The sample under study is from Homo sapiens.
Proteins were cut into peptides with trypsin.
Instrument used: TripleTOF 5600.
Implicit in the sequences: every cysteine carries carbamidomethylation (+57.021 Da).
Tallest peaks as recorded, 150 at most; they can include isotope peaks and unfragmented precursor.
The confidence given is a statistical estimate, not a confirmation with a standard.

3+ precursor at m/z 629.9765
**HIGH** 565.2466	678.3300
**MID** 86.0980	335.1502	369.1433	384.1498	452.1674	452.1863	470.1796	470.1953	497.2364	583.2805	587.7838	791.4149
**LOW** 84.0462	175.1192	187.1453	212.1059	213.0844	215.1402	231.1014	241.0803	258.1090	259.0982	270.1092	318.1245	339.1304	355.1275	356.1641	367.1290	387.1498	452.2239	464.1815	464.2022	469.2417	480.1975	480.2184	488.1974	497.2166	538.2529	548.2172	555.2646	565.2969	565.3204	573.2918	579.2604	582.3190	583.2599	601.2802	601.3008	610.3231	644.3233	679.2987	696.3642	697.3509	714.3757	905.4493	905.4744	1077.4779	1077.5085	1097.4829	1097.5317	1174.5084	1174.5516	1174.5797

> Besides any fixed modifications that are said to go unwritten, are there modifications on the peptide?
No, none.

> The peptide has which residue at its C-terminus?
Arginine [R].

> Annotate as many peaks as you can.
565.2466 -> y4+ | 678.3300 -> y5+ | 384.1498 -> internal PGDN | 335.1502 -> y2+ | 497.2364 -> internal PGDNL | 587.7838 -> y10++ | 86.0980 -> L/I immonium | 470.1953 -> b4-H2O+ | 583.2805 -> b5-H2O+ | 369.1433 -> b3-H2O+ | 791.4149 -> y6+ | 270.1092 -> internal PGD | 714.3757 -> b6+ | 318.1245 -> y2-NH3+ | 1174.5516 -> y10+ | 241.0803 -> b2-H2O+ | 610.3231 -> internal PGDNLI | 464.2022 -> y3+ | 696.3642 -> b6-H2O+ | 1077.5085 -> y9+ | 215.1402 -> internal TI | 387.1498 -> b3+ | 644.3233 -> y11++ | 488.1974 -> b4+ | 905.4493 -> y7+ | 258.1090 -> internal EQ | 175.1192 -> y1+ | 231.1014 -> a2+ | 601.2802 -> b5+ | 1097.5317 -> b10+ | 187.1453 -> internal TI-CO | 548.2172 -> y4-NH3+ | 573.2918 -> a5+ | 259.0982 -> b2+ | 697.3509 -> b6-NH3+ | 579.2604 -> y10-NH3++

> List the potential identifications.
{"EEQTILPGDNLITECR": "99%"}

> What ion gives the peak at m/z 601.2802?
Ion b5+ is the peak at m/z 601.2802: the first 5 residues (EEQTI), charge 1+.